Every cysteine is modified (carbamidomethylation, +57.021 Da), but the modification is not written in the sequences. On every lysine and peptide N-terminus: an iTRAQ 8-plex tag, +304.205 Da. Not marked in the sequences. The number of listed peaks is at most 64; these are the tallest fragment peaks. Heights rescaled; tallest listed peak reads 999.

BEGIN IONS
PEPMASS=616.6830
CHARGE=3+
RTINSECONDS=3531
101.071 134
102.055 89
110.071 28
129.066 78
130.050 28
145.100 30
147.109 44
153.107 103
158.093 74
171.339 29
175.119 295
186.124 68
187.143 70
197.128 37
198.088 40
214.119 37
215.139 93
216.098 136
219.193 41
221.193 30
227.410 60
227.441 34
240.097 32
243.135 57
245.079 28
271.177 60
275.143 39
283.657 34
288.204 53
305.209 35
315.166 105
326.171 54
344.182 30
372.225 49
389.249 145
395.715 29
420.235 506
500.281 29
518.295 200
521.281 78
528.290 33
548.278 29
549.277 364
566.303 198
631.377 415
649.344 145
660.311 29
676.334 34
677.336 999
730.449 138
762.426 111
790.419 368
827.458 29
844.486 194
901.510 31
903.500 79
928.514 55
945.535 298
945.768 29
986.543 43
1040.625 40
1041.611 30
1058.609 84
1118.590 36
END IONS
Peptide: DEQLLTNVLETLR
Confidence in the match: almost certain
PTMs: only the fixed ones; Precursor mass error: -1.9 ppm; Backbone bonds with an ion: 12 of 12; Protein match: Cleavage and polyadenylation specificity factor subunit 2 (CPSF2, A0A452FVM2); Position in protein: 216-228
Fragment assignments: 101.071 imm Q | 102.055 imm E | 158.093 y1-NH3 | 175.119 y1 | 186.124 y3-H2O^2+ | 187.143 LT-CO internal | 197.128 LT-H2O internal | 198.088 TN-H2O internal | 214.119 NV internal | 215.139 LT internal | 216.098 TN internal | 243.135 LE internal | 271.177 y2-NH3 | 288.204 y2 | 315.166 TNV internal | 326.171 LET-H2O internal | 344.182 LET internal | 372.225 y3-NH3 | 389.249 y3 | 420.235 b1 | 500.281 y4-H2O | 518.295 y4 | 521.281 a2 | 549.277 b2 | 631.377 y5 | 649.344 a3 | 660.311 b3-NH3 | 677.336 b3 | 730.449 y6 | 762.426 a4 | 790.419 b4 | 827.458 y7-NH3 | 844.486 y7 | 903.500 b5 | 928.514 y8-NH3 | 945.535 y8 | 986.543 b6-H2O | 1040.625 y9-H2O | 1041.611 y9-NH3 | 1058.609 y9 | 1118.590 b7

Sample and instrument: The sample analysed here came from Capra hircus. Sample details: strain: Anhui white goat; material: ovary; itraq mix: prepubertal and pubertal ovaries. The peptides come from proteins digested with trypsin. Instrument for these spectra: Q Exactive HF.